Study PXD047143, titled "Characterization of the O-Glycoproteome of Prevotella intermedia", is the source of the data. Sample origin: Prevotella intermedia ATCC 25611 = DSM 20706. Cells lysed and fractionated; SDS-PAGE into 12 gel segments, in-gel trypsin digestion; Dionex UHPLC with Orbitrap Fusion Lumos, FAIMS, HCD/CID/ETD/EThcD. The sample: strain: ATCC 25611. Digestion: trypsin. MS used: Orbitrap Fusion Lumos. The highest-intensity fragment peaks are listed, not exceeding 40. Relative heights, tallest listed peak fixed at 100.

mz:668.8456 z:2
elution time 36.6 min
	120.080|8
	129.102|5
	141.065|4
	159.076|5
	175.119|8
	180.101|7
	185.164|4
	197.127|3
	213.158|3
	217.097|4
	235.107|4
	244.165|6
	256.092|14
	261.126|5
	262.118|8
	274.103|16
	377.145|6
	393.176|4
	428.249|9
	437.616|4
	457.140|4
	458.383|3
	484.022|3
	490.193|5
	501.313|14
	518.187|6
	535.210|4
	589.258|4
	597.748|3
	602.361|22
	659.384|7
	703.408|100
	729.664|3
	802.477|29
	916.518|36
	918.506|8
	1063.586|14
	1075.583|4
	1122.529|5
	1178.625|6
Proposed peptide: ASN(+0.98)FNVTTGGVIR
Posterior probability: 99%
Modifications: deamidation on N3
Chemical formula: C57H93N17O20
Theoretical neutral mass: 1335.6783 Da
Explained intensity: 76%
Backbone bonds with an ion: 8 of 12
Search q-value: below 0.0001
Peaks accounted for:
	120.080|8 F immonium
	129.102|5 ?
	141.065|4 b(2)-H2O
	159.076|5 b(2)
	175.119|8 y(1)
	180.101|7 ?
	185.164|4 int VI-CO
	197.127|3 ?
	213.158|3 int VI
	217.097|4 ?
	235.107|4 ?
	244.165|6 ?
	256.092|14 b(3)-H2O
	261.126|5 ?
	262.118|8 int FN
	274.103|16 b(3)
	377.145|6 int N(+0.98)FN
	393.176|4 ?
	428.249|9 ?
	437.616|4 ?
	457.140|4 ?
	458.383|3 ?
	484.022|3 ?
	490.193|5 ?
	501.313|14 y(5)
	518.187|6 b(5)-NH3
	535.210|4 b(5)
	589.258|4 ?
	597.748|3 ?
	602.361|22 y(6)
	659.384|7 ?
	703.408|100 y(7)
	729.664|3 ?
	802.477|29 y(8)
	916.518|36 y(9)
	918.506|8 ?
	1063.586|14 y(10)
	1075.583|4 ?
	1122.529|5 ?
	1178.625|6 y(11)